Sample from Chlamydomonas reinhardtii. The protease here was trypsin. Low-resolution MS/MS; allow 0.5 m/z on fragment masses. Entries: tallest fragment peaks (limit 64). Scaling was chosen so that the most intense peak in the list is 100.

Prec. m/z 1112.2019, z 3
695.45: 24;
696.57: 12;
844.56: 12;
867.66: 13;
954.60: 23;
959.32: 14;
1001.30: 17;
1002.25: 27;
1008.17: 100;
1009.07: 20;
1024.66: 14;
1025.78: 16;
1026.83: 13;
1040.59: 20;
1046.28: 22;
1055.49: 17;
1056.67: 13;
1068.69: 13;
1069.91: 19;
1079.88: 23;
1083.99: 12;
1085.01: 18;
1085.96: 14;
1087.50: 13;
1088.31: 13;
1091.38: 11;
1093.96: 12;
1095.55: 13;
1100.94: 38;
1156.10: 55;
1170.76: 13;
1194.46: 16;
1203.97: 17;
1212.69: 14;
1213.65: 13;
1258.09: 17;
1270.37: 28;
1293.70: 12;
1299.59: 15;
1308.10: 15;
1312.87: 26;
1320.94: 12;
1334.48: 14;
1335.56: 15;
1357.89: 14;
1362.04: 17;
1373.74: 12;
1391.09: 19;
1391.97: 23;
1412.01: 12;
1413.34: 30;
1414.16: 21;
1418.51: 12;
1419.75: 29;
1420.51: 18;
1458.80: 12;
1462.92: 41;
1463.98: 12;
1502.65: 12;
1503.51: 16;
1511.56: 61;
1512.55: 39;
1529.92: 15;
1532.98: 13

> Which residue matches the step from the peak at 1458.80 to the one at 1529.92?
Gap 71.12: alanine (A), residue mass 71.04.

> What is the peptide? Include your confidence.
AGANPSGGGGANNPGRGPSASAATTSNTSATPTPKPR
Confidence: 0.99
Competing matches: none

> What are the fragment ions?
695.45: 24 y6;
696.57: 12 y6 M+1;
844.56: 12 y17^2;
867.66: 13 y8 or b21^2;
954.60: 23 y9;
959.32: 14 unknown;
1001.30: 17 unknown;
1002.25: 27 unknown;
1008.17: 100 y33^3;
1009.07: 20 unknown;
1024.66: 14 unknown;
1025.78: 16 unknown;
1026.83: 13 unknown;
1040.59: 20 unknown;
1046.28: 22 unknown;
1055.49: 17 y10;
1056.67: 13 y10 M+1;
1068.69: 13 unknown;
1069.91: 19 unknown;
1079.88: 23 unknown;
1083.99: 12 unknown;
1085.01: 18 unknown;
1085.96: 14 unknown;
1087.50: 13 unknown;
1088.31: 13 unknown;
1091.38: 11 unknown;
1093.96: 12 unknown;
1095.55: 13 unknown;
1100.94: 38 unknown;
1156.10: 55 unknown;
1170.76: 13 unknown;
1194.46: 16 unknown;
1203.97: 17 unknown;
1212.69: 14 y25^2;
1213.65: 13 unknown;
1258.09: 17 unknown;
1270.37: 28 unknown;
1293.70: 12 unknown;
1299.59: 15 unknown;
1308.10: 15 unknown;
1312.87: 26 unknown;
1320.94: 12 b31^2;
1334.48: 14 unknown;
1335.56: 15 b16;
1357.89: 14 y13;
1362.04: 17 unknown;
1373.74: 12 unknown;
1391.09: 19 unknown;
1391.97: 23 unknown;
1412.01: 12 unknown;
1413.34: 30 unknown;
1414.16: 21 unknown;
1418.51: 12 unknown;
1419.75: 29 unknown;
1420.51: 18 unknown;
1458.80: 12 y14;
1462.92: 41 y32^2;
1463.98: 12 unknown;
1502.65: 12 unknown;
1503.51: 16 unknown;
1511.56: 61 y33^2;
1512.55: 39 unknown;
1529.92: 15 y15;
1532.98: 13 unknown

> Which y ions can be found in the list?
y6, y9, y10, y13, y14, y15, y17, y25, y32 and y33.

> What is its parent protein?
Translation initiation factor 3 C-terminal domain-containing protein (CHLRE_09g398215v5, A0A2K3DER8), residues 187 to 223.